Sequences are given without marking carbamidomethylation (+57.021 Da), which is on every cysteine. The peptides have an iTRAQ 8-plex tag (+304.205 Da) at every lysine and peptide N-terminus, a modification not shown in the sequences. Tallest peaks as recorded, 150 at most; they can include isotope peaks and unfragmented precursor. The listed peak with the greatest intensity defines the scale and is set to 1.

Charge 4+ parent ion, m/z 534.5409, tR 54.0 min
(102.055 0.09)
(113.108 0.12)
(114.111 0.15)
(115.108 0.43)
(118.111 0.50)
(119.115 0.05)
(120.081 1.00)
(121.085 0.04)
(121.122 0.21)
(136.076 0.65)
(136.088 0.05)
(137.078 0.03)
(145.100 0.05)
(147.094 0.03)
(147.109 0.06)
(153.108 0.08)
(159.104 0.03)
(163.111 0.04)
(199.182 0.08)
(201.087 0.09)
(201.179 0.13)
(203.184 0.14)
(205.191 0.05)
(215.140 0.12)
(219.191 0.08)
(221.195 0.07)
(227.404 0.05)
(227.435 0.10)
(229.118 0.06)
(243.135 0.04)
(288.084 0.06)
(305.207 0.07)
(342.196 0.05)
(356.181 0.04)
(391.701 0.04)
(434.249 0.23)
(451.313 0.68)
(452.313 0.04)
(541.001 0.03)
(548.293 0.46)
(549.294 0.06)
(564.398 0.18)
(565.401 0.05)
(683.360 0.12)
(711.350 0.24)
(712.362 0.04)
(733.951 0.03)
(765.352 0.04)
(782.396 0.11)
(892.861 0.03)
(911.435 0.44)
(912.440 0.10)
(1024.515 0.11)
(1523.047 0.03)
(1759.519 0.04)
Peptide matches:
1) ENYAELLDDGFLK - 99%
Modified residues: only the fixed ones
Formula: C83[13C]14H151N21[15N]2O30
Monoisotopic mass: 2134.1408 Da
Error: -2.9 ppm
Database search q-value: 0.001
Observed mass: 2134.134 Da
Order not fixed by the main ion series: L7-F11
Ion assignments: 102.055 -> imm E, 113.108 -> reporter ion, 114.111 -> reporter ion, 115.108 -> reporter ion, 118.111 -> reporter ion, 119.115 -> reporter ion, 121.122 -> reporter ion, 136.076 -> imm Y, 137.078 -> imm Y M+1, 229.118 -> int. LD, 342.196 -> int. LLD, 434.249 -> b1, 451.313 -> y1, 452.313 -> y1 M+1, 548.293 -> b2, 549.294 -> b2 M+1, 564.398 -> y2, 565.401 -> y2 M+1, 683.360 -> a3, 711.350 -> b3, 765.352 -> b4-NH3, 782.396 -> b4, 911.435 -> b5, 912.440 -> b5 M+1, 1024.515 -> b6

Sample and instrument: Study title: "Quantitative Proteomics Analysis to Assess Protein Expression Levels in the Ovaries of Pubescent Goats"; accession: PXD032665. Organism(s): Capra hircus. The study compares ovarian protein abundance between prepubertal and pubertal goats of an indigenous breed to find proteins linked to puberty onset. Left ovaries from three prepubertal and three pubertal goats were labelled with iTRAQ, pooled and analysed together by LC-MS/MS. The sample: strain: Anhui white goat; material: ovary; itraq mix: prepubertal and pubertal ovaries. Digestion enzyme: trypsin. Acquired on Q Exactive HF.